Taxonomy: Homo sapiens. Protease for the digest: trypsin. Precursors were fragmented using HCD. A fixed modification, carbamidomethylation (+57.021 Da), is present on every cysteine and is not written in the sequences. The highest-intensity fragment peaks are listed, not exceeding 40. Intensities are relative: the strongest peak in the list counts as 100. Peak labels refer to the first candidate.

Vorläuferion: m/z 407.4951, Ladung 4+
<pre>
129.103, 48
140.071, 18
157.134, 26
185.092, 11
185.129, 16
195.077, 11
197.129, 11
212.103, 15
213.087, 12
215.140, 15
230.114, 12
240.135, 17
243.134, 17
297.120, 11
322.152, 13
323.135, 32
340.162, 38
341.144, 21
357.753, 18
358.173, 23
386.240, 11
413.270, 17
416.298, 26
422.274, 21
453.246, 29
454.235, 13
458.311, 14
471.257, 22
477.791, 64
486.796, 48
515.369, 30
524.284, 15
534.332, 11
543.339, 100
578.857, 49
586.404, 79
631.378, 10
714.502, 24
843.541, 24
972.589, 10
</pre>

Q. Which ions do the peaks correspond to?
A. 416.298 (y3 +LRK), 515.369 (y4 +V), 586.404 (y5 +A), 714.502 (y6 +K), 357.753 (y6++), 843.541 (y7 +E), 422.274 (y7++), 972.589 (y8 +E), 486.796 (y8++), 543.339 (y9++ +L), 578.857 (y10++ +A), 386.240 (y10+++), 230.114 (b2 +QT), 358.173 (b3 +Q), 471.257 (b4 +L), 129.103 (y1-H2O), 413.270 (y7-H2O++), 477.791 (y8-H2O++), 534.332 (y9-H2O++), 212.103 (b2-H2O), 213.087 (b2-NH3), 340.162 (b3-H2O), 341.144 (b3-NH3), 453.246 (b4-H2O), 454.235 (b4-NH3), 524.284 (b5-H2O), 157.134 (internal-LA-CO), 185.129 (internal-LA), 215.140 (internal-LE-CO), 243.134 (internal-LE)

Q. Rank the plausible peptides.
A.
1. QTQLALEEKAVLRK: 99%

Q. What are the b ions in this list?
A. b2, b3 and b4.

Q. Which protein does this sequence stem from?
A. Plasmalemma vesicle-associated protein (PLVAP, Q9BX97), residues 343 to 356.

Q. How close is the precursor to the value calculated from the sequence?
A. The error is +3.0 ppm relative to the theoretical m/z of 407.4939.